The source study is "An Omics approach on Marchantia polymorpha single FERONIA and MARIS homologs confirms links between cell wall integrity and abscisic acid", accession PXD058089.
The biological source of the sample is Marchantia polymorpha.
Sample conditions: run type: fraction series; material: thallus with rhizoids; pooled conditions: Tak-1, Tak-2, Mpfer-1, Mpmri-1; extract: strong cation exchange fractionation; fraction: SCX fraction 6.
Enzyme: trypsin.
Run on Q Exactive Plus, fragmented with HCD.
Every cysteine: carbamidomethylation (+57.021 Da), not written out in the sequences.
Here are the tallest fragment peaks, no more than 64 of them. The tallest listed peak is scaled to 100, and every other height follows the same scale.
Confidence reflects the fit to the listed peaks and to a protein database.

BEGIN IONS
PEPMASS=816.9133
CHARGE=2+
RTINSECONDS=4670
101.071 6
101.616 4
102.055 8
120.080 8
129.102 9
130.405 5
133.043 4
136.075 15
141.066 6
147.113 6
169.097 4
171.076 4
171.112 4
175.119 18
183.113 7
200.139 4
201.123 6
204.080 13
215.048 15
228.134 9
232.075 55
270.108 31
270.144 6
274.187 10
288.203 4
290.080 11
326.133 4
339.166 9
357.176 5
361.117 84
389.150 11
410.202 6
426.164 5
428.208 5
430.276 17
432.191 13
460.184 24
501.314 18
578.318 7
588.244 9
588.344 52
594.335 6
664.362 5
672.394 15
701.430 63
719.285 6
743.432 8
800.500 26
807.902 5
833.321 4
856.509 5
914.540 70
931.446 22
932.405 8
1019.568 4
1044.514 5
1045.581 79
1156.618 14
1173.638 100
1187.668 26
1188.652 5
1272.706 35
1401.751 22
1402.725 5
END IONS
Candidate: ACEVQMNVLSAGVVR
Match confidence: 99%
Mods: only the fixed ones | Molecular formula: C67H117N21O22S2 | Precursor mass error: -0.2 ppm | Matched intensity: 76% | Organism: Marchantia polymorpha
Assignments:
101.071  Q immonium
102.055  E immonium
133.043  C(cam) immonium
175.119  y1
183.113  LS-H2O internal
200.139  VQ-CO internal
201.123  LS internal
204.080  a2
228.134  VQ internal
232.075  b2
274.187  y2
290.080  CE internal
339.166  EVQ-H2O internal
357.176  EVQ internal
361.117  b3
389.150  CEV internal
430.276  y4
432.191  a4
460.184  b4
501.314  y5
578.318  y11-H2O^2
588.244  b5
588.344  y6
701.430  y7
719.285  b6
800.500  y8
807.902  p-H2O^2
833.321  b7
914.540  y9
1045.581  y10
1156.618  y11-NH3
1173.638  y11
1272.706  y12
1401.751  y13